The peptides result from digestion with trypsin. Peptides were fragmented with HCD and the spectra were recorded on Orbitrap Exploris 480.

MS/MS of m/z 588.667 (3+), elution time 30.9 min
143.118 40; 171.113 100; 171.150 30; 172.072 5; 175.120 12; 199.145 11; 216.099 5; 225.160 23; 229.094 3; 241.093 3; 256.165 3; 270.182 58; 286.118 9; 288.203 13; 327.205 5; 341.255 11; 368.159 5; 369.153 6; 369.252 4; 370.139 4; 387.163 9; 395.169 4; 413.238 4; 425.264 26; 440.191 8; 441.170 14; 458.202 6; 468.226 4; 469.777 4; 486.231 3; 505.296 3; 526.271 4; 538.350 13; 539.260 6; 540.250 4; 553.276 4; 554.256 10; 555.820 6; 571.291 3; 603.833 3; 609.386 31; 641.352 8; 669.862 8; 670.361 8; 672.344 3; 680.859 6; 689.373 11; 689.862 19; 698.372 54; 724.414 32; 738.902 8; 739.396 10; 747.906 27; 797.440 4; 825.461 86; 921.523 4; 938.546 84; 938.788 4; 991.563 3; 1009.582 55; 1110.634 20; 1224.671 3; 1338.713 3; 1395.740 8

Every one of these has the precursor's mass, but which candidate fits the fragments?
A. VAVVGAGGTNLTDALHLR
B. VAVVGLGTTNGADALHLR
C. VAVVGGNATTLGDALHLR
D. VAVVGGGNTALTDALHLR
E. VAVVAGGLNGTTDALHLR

D = VAVVGGGNTALTDALHLR. b and y ions matched to peaks: 20 for A, 16 for B, 17 for C, 26 for D and 16 for E.

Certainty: very strong
Ion assignments: 175.120 = y(1), 288.203 = y(2), 425.264 = y(3), 538.350 = y(4), 609.386 = y(5), 724.414 = y(6), 825.461 = y(7), 413.238 = y(7)^2, 938.546 = y(8), 469.777 = y(8)^2, 1009.582 = y(9), 505.296 = y(9)^2, 1110.634 = y(10), 555.820 = y(10)^2, 1224.671 = y(11), 641.352 = y(12)^2, 1338.713 = y(13), 669.862 = y(13)^2, 1395.740 = y(14), 698.372 = y(14)^2, 747.906 = y(15)^2, 797.440 = y(16)^2, 171.113 = b(2), 270.182 = b(3), 369.252 = b(4), 738.902 = b(16)^2, 991.563 = y(9)-H2O, 603.833 = y(11)-H2O^2, 689.373 = y(14)-H2O^2, 689.862 = y(14)-NH3^2, 739.396 = y(15)-NH3^2, 921.523 = b(11)-H2O, 143.118 = a(2), 341.255 = a(4), 171.150 = VV-CO internal, 172.072 = GN internal, 199.145 = VV internal, 216.099 = NT internal, 229.094 = GGN internal, 256.165 = VVG internal, 286.118 = GGGN internal, 327.205 = AVVG internal, 670.361 = y(13)^2 iso1